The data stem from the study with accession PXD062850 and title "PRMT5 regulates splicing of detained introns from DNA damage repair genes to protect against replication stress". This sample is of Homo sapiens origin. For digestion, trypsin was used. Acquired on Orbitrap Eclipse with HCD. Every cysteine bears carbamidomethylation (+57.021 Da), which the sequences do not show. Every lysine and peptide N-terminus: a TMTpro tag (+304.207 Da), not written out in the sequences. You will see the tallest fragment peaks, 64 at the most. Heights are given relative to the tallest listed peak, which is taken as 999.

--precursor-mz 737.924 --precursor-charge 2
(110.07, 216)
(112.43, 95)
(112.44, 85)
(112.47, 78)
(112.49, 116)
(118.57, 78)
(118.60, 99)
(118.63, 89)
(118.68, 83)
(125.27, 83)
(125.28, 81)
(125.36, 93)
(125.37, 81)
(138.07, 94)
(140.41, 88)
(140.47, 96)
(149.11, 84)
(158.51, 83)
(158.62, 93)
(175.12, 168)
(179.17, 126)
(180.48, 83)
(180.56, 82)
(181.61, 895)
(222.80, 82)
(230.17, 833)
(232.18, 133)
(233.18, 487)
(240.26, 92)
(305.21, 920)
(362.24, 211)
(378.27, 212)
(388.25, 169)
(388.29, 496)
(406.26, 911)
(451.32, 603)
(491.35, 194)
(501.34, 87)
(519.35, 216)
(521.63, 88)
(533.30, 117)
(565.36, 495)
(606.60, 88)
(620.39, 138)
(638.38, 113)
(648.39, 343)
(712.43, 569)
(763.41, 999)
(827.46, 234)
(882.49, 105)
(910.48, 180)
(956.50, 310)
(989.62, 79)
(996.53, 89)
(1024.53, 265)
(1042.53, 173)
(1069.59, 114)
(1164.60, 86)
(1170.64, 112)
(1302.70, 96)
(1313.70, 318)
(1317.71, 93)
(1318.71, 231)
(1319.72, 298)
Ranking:
- TIEDFNK (0.99)
Elemental formula: C54[13C]14H109N11[15N]4O20 | Matched intensity: 48%
Peak identities:
(110.07, 216) "?"
(112.43, 95) "?"
(112.44, 85) "?"
(112.47, 78) "?"
(112.49, 116) "?"
(118.57, 78) "?"
(118.60, 99) "?"
(118.63, 89) "?"
(118.68, 83) "?"
(125.27, 83) "?"
(125.28, 81) "?"
(125.36, 93) "?"
(125.37, 81) "?"
(138.07, 94) "?"
(140.41, 88) "?"
(140.47, 96) "?"
(149.11, 84) "?"
(158.51, 83) "?"
(158.62, 93) "?"
(175.12, 168) "?"
(179.17, 126) "?"
(180.48, 83) "?"
(180.56, 82) "?"
(181.61, 895) "?"
(222.80, 82) "?"
(230.17, 833) "?"
(232.18, 133) "?"
(233.18, 487) "?"
(240.26, 92) "?"
(305.21, 920) "intact tag"
(362.24, 211) "?"
(378.27, 212) "a1"
(388.25, 169) "?"
(388.29, 496) "?"
(406.26, 911) "b1"
(451.32, 603) "y1"
(491.35, 194) "a2"
(501.34, 87) "b2-H2O"
(519.35, 216) "b2"
(521.63, 88) "?"
(533.30, 117) "?"
(565.36, 495) "y2"
(606.60, 88) "?"
(620.39, 138) "a3"
(638.38, 113) "?"
(648.39, 343) "b3"
(712.43, 569) "y3"
(763.41, 999) "b4"
(827.46, 234) "y4"
(882.49, 105) "a5"
(910.48, 180) "b5"
(956.50, 310) "y5"
(989.62, 79) "?"
(996.53, 89) "a6"
(1024.53, 265) "b6"
(1042.53, 173) "?"
(1069.59, 114) "y6"
(1164.60, 86) "?"
(1170.64, 112) "?"
(1302.70, 96) "?"
(1313.70, 318) "?"
(1317.71, 93) "?"
(1318.71, 231) "?"
(1319.72, 298) "?"